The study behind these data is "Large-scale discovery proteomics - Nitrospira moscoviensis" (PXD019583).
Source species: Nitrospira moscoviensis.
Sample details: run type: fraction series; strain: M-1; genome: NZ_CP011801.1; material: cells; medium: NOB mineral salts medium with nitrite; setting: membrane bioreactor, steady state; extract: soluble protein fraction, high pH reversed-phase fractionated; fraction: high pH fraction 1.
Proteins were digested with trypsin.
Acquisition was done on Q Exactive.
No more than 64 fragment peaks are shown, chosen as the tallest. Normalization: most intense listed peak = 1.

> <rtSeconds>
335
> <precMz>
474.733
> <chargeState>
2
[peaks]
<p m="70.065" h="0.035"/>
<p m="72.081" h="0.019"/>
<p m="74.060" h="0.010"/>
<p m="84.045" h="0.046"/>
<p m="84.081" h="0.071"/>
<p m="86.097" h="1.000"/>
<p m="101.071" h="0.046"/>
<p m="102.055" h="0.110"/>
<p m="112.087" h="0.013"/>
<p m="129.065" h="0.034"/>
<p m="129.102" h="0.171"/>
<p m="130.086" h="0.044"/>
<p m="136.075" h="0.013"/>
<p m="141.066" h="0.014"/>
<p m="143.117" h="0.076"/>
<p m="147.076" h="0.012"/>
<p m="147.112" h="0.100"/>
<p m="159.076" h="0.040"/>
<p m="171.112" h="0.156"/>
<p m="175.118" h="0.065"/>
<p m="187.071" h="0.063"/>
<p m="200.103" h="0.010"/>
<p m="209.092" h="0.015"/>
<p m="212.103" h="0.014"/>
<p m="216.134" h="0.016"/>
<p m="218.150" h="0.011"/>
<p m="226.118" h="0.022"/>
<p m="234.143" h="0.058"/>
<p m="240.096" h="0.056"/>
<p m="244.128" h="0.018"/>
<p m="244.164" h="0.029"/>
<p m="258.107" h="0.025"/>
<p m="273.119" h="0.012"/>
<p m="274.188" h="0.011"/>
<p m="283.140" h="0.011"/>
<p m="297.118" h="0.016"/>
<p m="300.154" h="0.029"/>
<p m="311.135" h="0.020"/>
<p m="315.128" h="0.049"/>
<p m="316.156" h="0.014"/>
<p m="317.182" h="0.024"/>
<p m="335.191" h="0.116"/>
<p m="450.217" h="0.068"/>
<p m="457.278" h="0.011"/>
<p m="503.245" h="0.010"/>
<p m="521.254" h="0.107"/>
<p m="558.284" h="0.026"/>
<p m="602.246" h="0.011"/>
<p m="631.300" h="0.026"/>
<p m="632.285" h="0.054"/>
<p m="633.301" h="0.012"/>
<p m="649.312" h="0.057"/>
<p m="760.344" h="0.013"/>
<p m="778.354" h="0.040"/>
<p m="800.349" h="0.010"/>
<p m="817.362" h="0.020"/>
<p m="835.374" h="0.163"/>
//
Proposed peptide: LGEQADTSK
Estimated probability: 99%
Modifications: none
Share of listed intensity explained: 87%
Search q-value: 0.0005
Protein match: Putative Fe(2+)-trafficking protein YggX (NITMOv2_1765, A0A0K2GB59)
Location: 75-83
Taxon: Nitrospira moscoviensis
Peak assignments: imm. T (74.060); imm. E-H2O (84.045); imm. K-NH3 (84.081); imm. L/I (86.097); imm. Q (101.071); imm. E (102.055); y1-H2O (129.102); y1-NH3 (130.086); a2 (143.117); y1 (147.112); internal-GE-CO (159.076); b2 (171.112); internal-GE (187.071); internal-QA (200.103); y2-H2O (216.134); y2 (234.143); internal-EQ-H2O (240.096); internal-EQ (258.107); internal-GEQ-H2O (297.118); b3 (300.154); internal-GEQ (315.128); y6-H2O++ (316.156); y3-H2O (317.182); y3 (335.191); y4 (450.217); y5-H2O (503.245); y5 (521.254); y6-H2O (631.300); y6-NH3 (632.285); y6 (649.312); y7-H2O (760.344); y7 (778.354); y8-H2O (817.362); y8 (835.374)